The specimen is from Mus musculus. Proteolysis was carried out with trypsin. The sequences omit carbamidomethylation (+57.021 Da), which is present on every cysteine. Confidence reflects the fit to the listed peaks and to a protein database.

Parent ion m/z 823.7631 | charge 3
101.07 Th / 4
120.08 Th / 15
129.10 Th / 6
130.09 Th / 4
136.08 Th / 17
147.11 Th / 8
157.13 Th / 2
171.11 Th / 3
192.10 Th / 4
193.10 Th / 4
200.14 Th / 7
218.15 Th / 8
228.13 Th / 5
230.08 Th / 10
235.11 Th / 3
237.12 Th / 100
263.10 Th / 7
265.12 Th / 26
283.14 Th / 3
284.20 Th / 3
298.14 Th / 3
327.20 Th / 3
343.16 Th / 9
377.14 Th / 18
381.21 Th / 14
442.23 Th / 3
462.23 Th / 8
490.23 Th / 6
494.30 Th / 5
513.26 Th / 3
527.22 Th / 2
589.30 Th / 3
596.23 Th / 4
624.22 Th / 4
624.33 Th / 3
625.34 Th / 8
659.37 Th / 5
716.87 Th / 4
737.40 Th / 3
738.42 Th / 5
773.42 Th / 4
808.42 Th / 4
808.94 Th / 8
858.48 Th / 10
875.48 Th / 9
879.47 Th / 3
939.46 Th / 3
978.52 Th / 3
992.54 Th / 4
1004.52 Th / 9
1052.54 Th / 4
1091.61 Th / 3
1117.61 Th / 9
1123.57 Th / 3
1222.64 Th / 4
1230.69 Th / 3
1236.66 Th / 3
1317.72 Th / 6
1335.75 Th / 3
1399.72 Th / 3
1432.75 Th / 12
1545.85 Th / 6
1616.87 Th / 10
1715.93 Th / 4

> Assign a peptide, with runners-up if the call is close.
TYFDNIVAIDSLLEHIMIYAK
ID confidence: very strong, 99%
Other contenders: none in contention

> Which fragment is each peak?
120.08 is imm. F | 129.10 is y1-H2O | 130.09 is y1-NH3 | 136.08 is imm. Y | 147.11 is y1 | 171.11 is internal VA | 200.14 is y2-H2O | 218.15 is y2 | 228.13 is internal NI | 230.08 is internal DN | 235.11 is internal YA | 237.12 is a2 | 263.10 is internal FD | 265.12 is b2 | 284.20 is internal IVA | 327.20 is internal NIV | 343.16 is internal DNI | 377.14 is internal FDN | 381.21 is y3 | 442.23 is internal DNIV | 490.23 is internal FDNI | 494.30 is y4 | 527.22 is b4 | 625.34 is y5 | 659.37 is y11++ | 716.87 is y12++ | 738.42 is y6 | 773.42 is y13++ | 808.94 is y14++ | 858.48 is y15++ | 875.48 is y7 | 1004.52 is y8 | 1117.61 is y9 | 1230.69 is y10 | 1317.72 is y11 | 1432.75 is y12 | 1545.85 is y13 | 1616.87 is y14 | 1715.93 is y15

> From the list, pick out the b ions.
b2 and b4.